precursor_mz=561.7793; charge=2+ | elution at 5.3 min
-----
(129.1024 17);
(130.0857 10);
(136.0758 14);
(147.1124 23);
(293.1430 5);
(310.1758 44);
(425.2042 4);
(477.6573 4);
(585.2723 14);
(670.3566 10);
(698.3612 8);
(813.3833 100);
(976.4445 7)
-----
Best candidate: ARENNIDYK
P(correct): 99%
Chemical formula: C47H75N15O17; Monoisotopic mass: 1121.5465 Da; Error: -2.2 ppm; Share of listed intensity explained: 95%; Bond coverage: 4 of 8; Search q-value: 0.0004; Taxon: Eubacterium maltosivorans
Fragment matches: y1-H2O (129.1024), y1-NH3 (130.0857), Imm-Y (136.0758), y1 (147.1124), b5++ (293.1430), y2 (310.1758), y3 (425.2042), b5 (585.2723), b6 (698.3612), b7 (813.3833), b8 (976.4445)

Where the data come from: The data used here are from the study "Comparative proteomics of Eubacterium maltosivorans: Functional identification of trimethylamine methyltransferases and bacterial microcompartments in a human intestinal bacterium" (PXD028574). Species of origin: Eubacterium maltosivorans. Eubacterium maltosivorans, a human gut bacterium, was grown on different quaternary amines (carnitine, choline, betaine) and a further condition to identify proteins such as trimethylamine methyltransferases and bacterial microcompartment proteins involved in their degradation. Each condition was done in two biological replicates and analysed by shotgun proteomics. Experimental condition: material: cells; medium: basal medium with 2.5 g/L peptone and 2.5 g/L yeast extract; treatment: betaine; dose: 20 mM; time: late exponential phase. The protease used was trypsin. The measurements used Orbitrap Exploris 480 as the mass spectrometer and HCD for fragmentation.